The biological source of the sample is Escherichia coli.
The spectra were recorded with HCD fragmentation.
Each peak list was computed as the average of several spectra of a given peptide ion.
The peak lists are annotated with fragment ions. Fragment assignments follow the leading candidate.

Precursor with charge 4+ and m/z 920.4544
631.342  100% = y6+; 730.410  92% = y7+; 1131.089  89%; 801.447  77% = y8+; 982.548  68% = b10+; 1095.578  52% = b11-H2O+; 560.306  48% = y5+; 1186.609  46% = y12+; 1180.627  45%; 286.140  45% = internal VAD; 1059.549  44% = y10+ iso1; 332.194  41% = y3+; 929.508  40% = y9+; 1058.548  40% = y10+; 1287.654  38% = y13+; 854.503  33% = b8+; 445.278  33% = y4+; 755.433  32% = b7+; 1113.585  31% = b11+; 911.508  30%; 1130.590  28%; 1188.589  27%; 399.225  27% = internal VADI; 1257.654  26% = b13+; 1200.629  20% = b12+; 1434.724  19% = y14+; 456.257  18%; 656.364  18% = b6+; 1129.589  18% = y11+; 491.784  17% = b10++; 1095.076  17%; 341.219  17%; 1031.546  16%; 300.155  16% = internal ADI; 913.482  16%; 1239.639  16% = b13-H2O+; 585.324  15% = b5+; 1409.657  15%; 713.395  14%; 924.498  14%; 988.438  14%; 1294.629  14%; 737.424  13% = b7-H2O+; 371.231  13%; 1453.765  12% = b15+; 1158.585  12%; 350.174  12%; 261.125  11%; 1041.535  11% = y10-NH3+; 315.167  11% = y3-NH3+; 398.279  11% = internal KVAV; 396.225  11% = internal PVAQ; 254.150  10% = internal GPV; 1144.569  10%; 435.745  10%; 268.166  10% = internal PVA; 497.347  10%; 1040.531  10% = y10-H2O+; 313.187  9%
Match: EDIKVAVVGAMSGPVAQYGDQEFTGAEQAVADINAK
How sure: high, 99%
Elemental formula: C159H252N42O56S
Share of listed intensity explained: 71%
Source protein: Leu/Ile/Val-binding protein (livJ, P0AD96)
Organism: Escherichia coli
Residues the ladder does not order: E1-V5, G9-A10, P14-V15, A16-E22, N34-K36